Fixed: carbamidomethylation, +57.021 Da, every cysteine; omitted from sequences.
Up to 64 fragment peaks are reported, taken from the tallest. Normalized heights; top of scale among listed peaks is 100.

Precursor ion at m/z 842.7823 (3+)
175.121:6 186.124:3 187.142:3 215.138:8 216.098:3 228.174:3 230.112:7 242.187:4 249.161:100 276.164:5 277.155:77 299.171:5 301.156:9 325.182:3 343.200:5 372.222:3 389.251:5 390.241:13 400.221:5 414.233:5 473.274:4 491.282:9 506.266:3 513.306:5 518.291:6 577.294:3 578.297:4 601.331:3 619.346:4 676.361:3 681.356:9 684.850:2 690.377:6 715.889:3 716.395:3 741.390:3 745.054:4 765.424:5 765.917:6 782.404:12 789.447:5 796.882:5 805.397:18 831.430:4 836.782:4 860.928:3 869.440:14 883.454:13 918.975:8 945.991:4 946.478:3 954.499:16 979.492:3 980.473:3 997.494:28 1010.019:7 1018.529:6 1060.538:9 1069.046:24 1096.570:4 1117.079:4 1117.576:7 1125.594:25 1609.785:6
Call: YIITQAVKPSGTGNVNTTYELTR (99%)
Calculated monoisotopic mass: 2525.3126 Da; Error: +4.9 ppm; Matched intensity: 90%; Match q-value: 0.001; Observed mass: 2525.325 Da
Marked peaks:
175.121 6 y1
186.124 3 y3-H2O²⁺
187.142 3 ?
215.138 8 IT internal
216.098 3 NT internal
228.174 3 ?
230.112 7 TQ internal
242.187 4 ?
249.161 100 a2
276.164 5 y2
277.155 77 b2
299.171 5 QAV internal
301.156 9 ?
325.182 3 ?
343.200 5 ITQ internal
372.222 3 b3-H2O
389.251 5 y3
390.241 13 b3
400.221 5 TQAV internal
414.233 5 ITQA internal
473.274 4 b4-H2O
491.282 9 b4
506.266 3 ?
513.306 5 ?
518.291 6 y4
577.294 3 ?
578.297 4 ?
601.331 3 b5-H2O
619.346 4 b5
676.361 3 ?
681.356 9 y5
684.850 2 y12²⁺
690.377 6 b6
715.889 3 b14²⁺
716.395 3 b14²⁺+i
741.390 3 ?
745.054 4 ?
765.424 5 b15²⁺
765.917 6 ?
782.404 12 y6
789.447 5 b7
796.882 5 y15-NH3²⁺
805.397 18 y15²⁺
831.430 4 ?
836.782 4 precursor-H2O³⁺
860.928 3 y16-NH3²⁺
869.440 14 y16²⁺
883.454 13 y7
918.975 8 y17²⁺
945.991 4 y18-NH3²⁺
946.478 3 ?
954.499 16 y18²⁺
979.492 3 y8-H2O
980.473 3 y8-NH3
997.494 28 y8
1010.019 7 y19-NH3²⁺
1018.529 6 y19²⁺
1060.538 9 b20-H2O²⁺
1069.046 24 y20²⁺
1096.570 4 y9
1117.079 4 b21-H2O²⁺
1117.576 7 b21-NH3²⁺
1125.594 25 y21²⁺
1609.785 6 y15

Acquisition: Protease for the digest: trypsin.